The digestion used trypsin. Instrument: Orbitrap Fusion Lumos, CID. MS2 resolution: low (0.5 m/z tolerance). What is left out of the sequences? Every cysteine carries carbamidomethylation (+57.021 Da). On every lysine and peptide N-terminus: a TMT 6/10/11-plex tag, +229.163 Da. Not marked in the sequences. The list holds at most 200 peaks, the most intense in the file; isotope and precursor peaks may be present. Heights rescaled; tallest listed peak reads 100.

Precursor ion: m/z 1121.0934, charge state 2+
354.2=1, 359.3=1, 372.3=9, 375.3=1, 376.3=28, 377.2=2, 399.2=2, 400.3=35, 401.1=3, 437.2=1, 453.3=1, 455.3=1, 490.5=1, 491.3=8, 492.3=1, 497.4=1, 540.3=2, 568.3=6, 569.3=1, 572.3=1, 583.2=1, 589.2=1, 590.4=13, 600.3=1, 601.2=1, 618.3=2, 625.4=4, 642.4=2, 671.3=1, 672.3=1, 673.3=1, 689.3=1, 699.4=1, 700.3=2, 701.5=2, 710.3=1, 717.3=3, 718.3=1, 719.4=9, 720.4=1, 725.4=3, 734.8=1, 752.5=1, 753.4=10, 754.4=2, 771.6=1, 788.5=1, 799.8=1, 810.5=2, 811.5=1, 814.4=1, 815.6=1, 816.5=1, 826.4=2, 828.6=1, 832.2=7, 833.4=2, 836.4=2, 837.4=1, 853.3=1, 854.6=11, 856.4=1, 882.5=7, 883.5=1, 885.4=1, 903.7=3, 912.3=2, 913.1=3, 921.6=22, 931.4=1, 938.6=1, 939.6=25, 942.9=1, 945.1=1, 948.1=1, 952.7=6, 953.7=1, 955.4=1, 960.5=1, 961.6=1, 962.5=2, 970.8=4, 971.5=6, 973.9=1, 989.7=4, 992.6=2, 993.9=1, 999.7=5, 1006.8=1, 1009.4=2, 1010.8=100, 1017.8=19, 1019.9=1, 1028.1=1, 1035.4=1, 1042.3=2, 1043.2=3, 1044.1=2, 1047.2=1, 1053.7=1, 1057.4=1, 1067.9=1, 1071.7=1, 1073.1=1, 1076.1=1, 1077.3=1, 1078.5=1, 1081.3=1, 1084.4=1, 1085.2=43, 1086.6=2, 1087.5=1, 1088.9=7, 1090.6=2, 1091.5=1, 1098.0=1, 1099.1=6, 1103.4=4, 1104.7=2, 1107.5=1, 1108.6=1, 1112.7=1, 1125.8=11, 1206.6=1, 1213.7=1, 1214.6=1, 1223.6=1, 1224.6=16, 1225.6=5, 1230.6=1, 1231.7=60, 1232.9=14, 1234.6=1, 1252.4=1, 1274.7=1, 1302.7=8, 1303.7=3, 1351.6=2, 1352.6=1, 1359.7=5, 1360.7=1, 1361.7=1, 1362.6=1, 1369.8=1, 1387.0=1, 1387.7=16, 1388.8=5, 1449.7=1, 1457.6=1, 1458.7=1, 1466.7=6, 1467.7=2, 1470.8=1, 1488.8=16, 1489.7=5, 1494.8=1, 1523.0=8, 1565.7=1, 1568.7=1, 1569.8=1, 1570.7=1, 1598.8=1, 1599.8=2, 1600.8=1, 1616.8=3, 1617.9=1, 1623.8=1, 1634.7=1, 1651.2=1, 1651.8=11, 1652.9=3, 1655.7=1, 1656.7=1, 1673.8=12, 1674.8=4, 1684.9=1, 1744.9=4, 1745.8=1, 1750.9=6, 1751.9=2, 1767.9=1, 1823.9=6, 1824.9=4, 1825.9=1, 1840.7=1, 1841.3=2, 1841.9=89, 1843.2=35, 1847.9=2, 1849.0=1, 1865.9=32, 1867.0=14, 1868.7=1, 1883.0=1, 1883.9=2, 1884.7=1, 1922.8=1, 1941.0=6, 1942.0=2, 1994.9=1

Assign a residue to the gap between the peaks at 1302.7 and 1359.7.
That is a gap of 57.0, so it matches glycine (G) (residue mass 57.0).

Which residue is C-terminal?
Lysine (K).

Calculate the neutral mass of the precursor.
2240.172 Da, calculated as (m/z − 1.00728) × 2.

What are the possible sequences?
1) AVPAGQTYVDAGYEVDK (high, 99%)

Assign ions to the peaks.
| m/z | ion |
|---|---|
| 372.3 | a2+ |
| 376.3 | y1+ |
| 377.2 | y1+ M+1 |
| 400.3 | b2+ |
| 401.1 | b2+ M+1 |
| 491.3 | y2+ |
| 492.3 | y2+ M+1 |
| 568.3 | b4+ |
| 569.3 | b4+ M+1 |
| 590.4 | y3+ |
| 625.4 | b5+ |
| 701.5 | y4-H2O+ |
| 719.4 | y4+ |
| 720.4 | y4+ M+1 |
| 725.4 | a6+ |
| 753.4 | b6+ |
| 754.4 | b6+ M+1 |
| 854.6 | b7+ |
| 882.5 | y5+ |
| 883.5 | y5+ M+1 |
| 921.6 | y15++ |
| 939.6 | y6+ |
| 992.6 | y7-H2O+ |
| 1010.8 | y7+ |
| 1224.6 | y9+ |
| 1225.6 | y9+ M+1 |
| 1231.7 | b10+ |
| 1232.9 | b10+ M+1 |
| 1302.7 | b11+ |
| 1303.7 | b11+ M+1 |
| 1359.7 | b12+ |
| 1360.7 | b12+ M+1 |
| 1387.7 | y10+ |
| 1388.8 | y10+ M+1 |
| 1488.8 | y11+ |
| 1489.7 | y11+ M+1 |
| 1599.8 | y12-NH3+ |
| 1600.8 | y12-NH3+ M+1 |
| 1616.8 | y12+ |
| 1617.9 | y12+ M+1 |
| 1651.8 | b14+ |
| 1652.9 | b14+ M+1 |
| 1673.8 | y13+ |
| 1674.8 | y13+ M+1 |
| 1744.9 | y14+ |
| 1745.8 | y14+ M+1 |
| 1750.9 | b15+ |
| 1751.9 | b15+ M+1 |
| 1823.9 | y15-H2O+ |
| 1841.9 | y15+ |
| 1847.9 | b16-H2O+ |
| 1849.0 | b16-H2O+ M+1 |
| 1865.9 | b16+ |
| 1867.0 | b16+ M+1 |
| 1941.0 | y16+ |
| 1942.0 | y16+ M+1 |

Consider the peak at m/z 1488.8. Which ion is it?
m/z 1488.8 is y11+: the last 11 residues (TYVDAGYEVDK), charge 1+.

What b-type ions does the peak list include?
b2, b4, b5, b6, b7, b10, b11, b12, b14, b15 and b16.

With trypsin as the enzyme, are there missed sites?
None present.